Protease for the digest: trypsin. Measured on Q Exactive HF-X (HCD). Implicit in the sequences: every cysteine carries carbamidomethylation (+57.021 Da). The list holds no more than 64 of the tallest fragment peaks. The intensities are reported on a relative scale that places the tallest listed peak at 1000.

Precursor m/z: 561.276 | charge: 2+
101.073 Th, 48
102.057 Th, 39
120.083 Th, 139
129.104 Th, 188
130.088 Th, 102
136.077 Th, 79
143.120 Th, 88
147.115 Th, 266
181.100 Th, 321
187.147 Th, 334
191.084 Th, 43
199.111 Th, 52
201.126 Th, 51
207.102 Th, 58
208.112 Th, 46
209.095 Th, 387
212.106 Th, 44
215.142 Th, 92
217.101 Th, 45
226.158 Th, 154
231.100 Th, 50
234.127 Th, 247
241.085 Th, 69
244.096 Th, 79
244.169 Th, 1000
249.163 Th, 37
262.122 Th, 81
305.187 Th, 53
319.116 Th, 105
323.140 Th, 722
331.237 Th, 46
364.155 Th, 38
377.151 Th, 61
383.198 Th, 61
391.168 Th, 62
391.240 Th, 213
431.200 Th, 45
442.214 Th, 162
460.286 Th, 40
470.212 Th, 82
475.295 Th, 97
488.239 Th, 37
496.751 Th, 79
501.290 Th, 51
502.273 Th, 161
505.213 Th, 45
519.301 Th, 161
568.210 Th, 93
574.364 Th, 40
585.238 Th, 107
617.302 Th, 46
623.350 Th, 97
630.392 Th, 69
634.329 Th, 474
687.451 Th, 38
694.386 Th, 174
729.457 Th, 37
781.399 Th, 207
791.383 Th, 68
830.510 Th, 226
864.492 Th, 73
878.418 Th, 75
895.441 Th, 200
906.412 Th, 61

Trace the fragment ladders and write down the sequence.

Precursor: m/z 561.276; charge: 2+; neutral mass: 1120.537 Da.

For the y series, read from the C-terminus and start from water plus a proton (19.018):
y1 147.115: +128.097 = K
y2 244.169: +97.054 = P
y3 391.240: +147.071 = F
y4 519.301: +128.061 = Q
y5 634.329: +115.028 = D
y6 781.399: +147.070 = F
y7 895.441: +114.042 = N
Last y ion to MH+: 226.10 = a mass that would fit E + P

These singly charged ions give only part of the sequence: [226.10]NFDQFPK.

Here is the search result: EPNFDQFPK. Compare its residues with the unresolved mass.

226.10: EP, 226.095 by calculation
Total: 1120.519 Da calculated, 1120.537 Da from the precursor.

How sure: 99%
Explained peaks: 147.12 (y(1)), 244.17 (y(2)), 391.24 (y(3)), 519.30 (y(4)), 634.33 (y(5)), 781.40 (y(6)), 895.44 (y(7)), 496.75 (y(8)(2+)), 129.10 (y(1)-H2O), 130.09 (y(1)-NH3), 226.16 (y(2)-H2O), 501.29 (y(4)-H2O), 502.27 (y(4)-NH3), 617.30 (y(5)-NH3), 878.42 (y(7)-NH3), 488.24 (y(8)-NH3(2+)), 209.10 (b(2)-H2O), 323.14 (b(3)-H2O), 470.21 (b(4)-H2O), 585.24 (b(5)-H2O), 102.06 (a(1)), 199.11 (a(2)), 212.11 (int. PN), 234.13 (int. NF-CO), 244.10 (int. DQ), 262.12 (int. NF), 377.15 (int. NFD), 391.17 (int. FDQ), 505.21 (int. NFDQ), 101.07 (imm. Q), 120.08 (imm. F)